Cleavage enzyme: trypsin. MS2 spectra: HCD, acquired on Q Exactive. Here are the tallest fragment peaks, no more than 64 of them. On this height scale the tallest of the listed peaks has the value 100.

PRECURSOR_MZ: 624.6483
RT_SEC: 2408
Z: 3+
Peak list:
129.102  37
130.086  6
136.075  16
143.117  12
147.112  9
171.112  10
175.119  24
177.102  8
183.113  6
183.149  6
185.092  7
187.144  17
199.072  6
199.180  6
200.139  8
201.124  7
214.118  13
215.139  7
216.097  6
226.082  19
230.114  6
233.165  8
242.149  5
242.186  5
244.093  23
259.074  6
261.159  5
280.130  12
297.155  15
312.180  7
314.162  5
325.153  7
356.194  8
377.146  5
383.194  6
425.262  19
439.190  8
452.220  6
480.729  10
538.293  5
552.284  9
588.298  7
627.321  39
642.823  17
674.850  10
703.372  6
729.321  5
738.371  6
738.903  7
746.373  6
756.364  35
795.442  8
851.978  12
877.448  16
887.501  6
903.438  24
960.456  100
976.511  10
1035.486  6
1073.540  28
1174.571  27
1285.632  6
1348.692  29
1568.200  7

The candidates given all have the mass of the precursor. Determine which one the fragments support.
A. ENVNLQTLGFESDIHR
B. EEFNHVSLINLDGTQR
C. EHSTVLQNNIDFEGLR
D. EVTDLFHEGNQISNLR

Pick A, ENVNLQTLGFESDIHR. How many b and y ions does each candidate match? 13 for A, 1 for B, 1 for C and 1 for D.

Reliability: 99%
Assigned peaks:
y1 175.119
y2 312.180
y3 425.262
y5 627.321
y5^2+ 314.162
y6 756.364
y7 903.438
y7^2+ 452.220
y8 960.456
y8^2+ 480.729
y9 1073.540
y10 1174.571
b2 244.093
y11-NH3 1285.632
y11-H2O^2+ 642.823
b2-H2O 226.082
b3-H2O 325.153
b4-H2O 439.190
b5-H2O 552.284
a2 216.097
int LG-CO 143.117
int LG 171.112
int TL-CO 187.144
int NV 214.118
int TL 215.139
int QT 230.114
int LQ 242.149
int NLQ 356.194